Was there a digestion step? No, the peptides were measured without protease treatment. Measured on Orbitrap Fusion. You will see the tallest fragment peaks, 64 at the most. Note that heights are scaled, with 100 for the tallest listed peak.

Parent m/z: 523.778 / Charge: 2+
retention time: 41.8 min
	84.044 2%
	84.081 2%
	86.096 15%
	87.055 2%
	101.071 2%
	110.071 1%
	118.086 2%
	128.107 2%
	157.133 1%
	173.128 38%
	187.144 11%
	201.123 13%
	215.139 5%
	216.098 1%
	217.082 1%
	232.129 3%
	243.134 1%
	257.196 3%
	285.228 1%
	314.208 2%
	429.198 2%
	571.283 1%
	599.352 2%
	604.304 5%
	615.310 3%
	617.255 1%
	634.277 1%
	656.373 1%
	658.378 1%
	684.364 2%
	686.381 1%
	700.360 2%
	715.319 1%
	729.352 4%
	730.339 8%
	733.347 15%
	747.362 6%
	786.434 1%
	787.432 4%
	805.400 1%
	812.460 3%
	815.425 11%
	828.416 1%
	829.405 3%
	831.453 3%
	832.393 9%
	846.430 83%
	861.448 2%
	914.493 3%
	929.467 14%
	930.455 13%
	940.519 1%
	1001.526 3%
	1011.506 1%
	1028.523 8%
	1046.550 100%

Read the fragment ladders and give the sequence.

For the precursor at m/z 523.778 in charge state 2+, the neutral mass is 1045.541 Da.

y series | from C-terminus | start H2O + H+ (19.018):
y1 118.086: +99.068 = V
y2 232.129: +114.043 = N
y ion 604.304: +372.175 = perhaps W + W
y ion 733.347: +129.043 = E
y ion 846.430: +113.083 = L/I
From the final y ion to the whole peptide (MH+): 200.12 = a gap that fits L/I + S, or T + V (order open)

The b-ion series, read from the N-terminus, with a start of 1.007 (one proton):
b2 201.123: +200.116 = a gap that fits L/I + S, or T + V (order open)
b3 314.208: +113.085 = L/I
b5 599.352: +285.144 = a gap that fits E + R, or V + W (order open)
b6 686.381: +87.029 = S
b7 815.425: +129.044 = E
b8 929.467: +114.042 = N
From the last b ion to the whole peptide (MH+, less water): 99.07 = V

Joining the ladders at b 599.352 and y 604.304: 156.10 = R

The steps fix <gap 200.116>LERSENV, where a mass stands for residues that they leave open. Mass does not tell L from I, so L stands for either.

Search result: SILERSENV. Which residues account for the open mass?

200.116 = SI (calculated 200.116)
Calculated mass 1045.540 Da; observed 1045.541 Da.

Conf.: secure, 99%
Annotation: immonium E-H2O 84.044 | immonium L/I 86.096 | immonium N 87.055 | y1+ 118.086 | a2+ 173.128 | b2+ 201.123 | int SE 217.082 | y2+ 232.129 | int LE 243.134 | b3+ 314.208 | b5+ 599.352 | y5+ 604.304 | b6+ 686.381 | y6+ 733.347 | a7+ 787.432 | b7+ 815.425 | y7-H2O+ 828.416 | y7-NH3+ 829.405 | y7+ 846.430 | b8+ 929.467 | prec+ 1046.550
Apparently also in the isolation window: TLSKEVQQI (2+, m/z 523.30): b2+ 215.139 | b6+ 658.378 | b7+ 786.434 | y7+ 831.453 | b8+ 914.493